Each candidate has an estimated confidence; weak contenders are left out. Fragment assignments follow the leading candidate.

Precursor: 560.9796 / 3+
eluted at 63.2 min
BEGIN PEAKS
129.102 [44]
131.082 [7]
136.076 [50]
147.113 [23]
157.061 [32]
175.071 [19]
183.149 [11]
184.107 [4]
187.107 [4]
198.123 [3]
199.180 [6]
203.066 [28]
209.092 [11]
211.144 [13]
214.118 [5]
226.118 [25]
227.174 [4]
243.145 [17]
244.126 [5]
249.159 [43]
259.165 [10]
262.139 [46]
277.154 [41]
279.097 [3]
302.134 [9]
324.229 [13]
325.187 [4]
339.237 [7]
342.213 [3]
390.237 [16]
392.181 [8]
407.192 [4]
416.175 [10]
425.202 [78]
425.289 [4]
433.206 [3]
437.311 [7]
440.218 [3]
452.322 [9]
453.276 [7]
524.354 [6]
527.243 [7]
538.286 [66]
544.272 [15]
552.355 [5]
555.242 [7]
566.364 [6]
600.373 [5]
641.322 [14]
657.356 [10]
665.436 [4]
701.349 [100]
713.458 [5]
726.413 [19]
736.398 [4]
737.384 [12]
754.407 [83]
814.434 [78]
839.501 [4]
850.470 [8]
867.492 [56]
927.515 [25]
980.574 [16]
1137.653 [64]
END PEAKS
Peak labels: 147.113 -> y1+ +K, 262.139 -> y2+ +D, 425.202 -> y3+ +Y, 538.286 -> y4+ +L, 701.349 -> y5+ +Y, 814.434 -> y6+ +L, 927.515 -> y7+ +I, 1137.653 -> y9+ +PI, 203.066 -> b2+ +SD, 302.134 -> b3+ +V, 416.175 -> b4+ +N, 544.272 -> b5+ +K, 641.322 -> b6+ +P, 754.407 -> b7+ +I, 867.492 -> b8+ +I, 980.574 -> b9+ +L, 129.102 -> y1-H2O+, 244.126 -> y2-H2O+, 407.192 -> y3-H2O+, 527.243 -> b5-NH3+, 736.398 -> b7-H2O+, 737.384 -> b7-NH3+, 850.470 -> b8-NH3+, 175.071 -> a2+, 726.413 -> a7+, 839.501 -> a8+, 183.149 -> PI-CO internal, 199.180 -> II-CO internal, 211.144 -> PI internal, 214.118 -> VN internal, 227.174 -> II internal, 243.145 -> NK internal, 249.159 -> LY-CO internal, 277.154 -> LY internal, 279.097 -> YD internal, 324.229 -> PII internal, 339.237 -> KPI internal, 342.213 -> VNK internal, 390.237 -> ILY internal, 392.181 -> LYD internal, 437.311 -> PIIL internal, 440.218 -> YLY internal, 452.322 -> KPII internal, 555.242 -> YLYD internal, 600.373 -> PIILY internal, 713.458 -> PIILYL internal, 136.076 -> imm(Y)
Sequence: SDVNKPIILYLYDK, 99%
Molecular formula: C79H125N17O23
Calculated mass: 1679.9134 Da
Order not shown by the fragments: S1-D2

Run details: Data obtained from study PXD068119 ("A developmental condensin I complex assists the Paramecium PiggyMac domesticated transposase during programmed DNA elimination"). Organism of origin: Paramecium tetraurelia. Protein cleavage by trypsin. The instrument used was timsTOF Pro 2.